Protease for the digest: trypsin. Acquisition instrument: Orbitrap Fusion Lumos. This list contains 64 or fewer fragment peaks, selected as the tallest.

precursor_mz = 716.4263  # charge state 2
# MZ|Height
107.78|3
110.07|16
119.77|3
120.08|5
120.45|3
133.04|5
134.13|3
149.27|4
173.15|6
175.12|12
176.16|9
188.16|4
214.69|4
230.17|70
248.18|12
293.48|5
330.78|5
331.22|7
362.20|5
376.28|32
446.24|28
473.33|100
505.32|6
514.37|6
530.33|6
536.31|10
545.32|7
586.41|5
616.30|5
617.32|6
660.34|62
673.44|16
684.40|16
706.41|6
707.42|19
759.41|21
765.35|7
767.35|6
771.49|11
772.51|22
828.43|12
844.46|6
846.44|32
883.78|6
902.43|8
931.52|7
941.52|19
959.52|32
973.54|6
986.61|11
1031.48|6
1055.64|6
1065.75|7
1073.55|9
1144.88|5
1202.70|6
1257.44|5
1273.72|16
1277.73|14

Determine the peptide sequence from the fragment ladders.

The precursor at m/z 716.4263 with charge 2+ has a neutral mass of 1430.838 Da.

We read the y series from the C-terminus, starting from water plus a proton (19.018):
y1 376.28: +357.26 = K(+229.16)
y2 473.33: +97.05 = P
y3 586.41: +113.08 = L/I
y4 673.44: +87.03 = S
y5 772.51: +99.07 = V
y7 986.61: +214.10 = a gap that may be D + V (this step gives no order)
Final y -> MH+: 445.24 = a gap that may be D + T, or E + S, after taking off the terminal +229.16 (this step gives no order)

Reading from the N-terminal end, the b series starts at a proton (1.007):
b1 331.22: +330.21 = T with the terminal +229.16
b2 446.24: +115.02 = D
b3 545.32: +99.08 = V
b4 660.34: +115.02 = D
b5 759.41: +99.07 = V
b6 846.44: +87.03 = S
b7 959.52: +113.08 = L/I
Delta (MH+ - H2O - last b): 454.31 = a gap that may be K(+229.16) + P (this step gives no order)

The matched peptide is [TMT6plex]-TDVDVSLPK[TMT6plex], calculated mass 1430.839 Da. Caveat: nothing in these steps tells L from I.

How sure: 99%
Peak assignments: y1 = 376.28, y2 = 473.33, y3 = 586.41, y4 = 673.44, y5 = 772.51, y7 = 986.61, b1 = 331.22, b2 = 446.24, b3 = 545.32, b4 = 660.34, b5 = 759.41, b6 = 846.44, b7 = 959.52, b6-H2O = 828.43, b7-H2O = 941.52, p-H2O(2+) = 707.42, intact tag = 230.17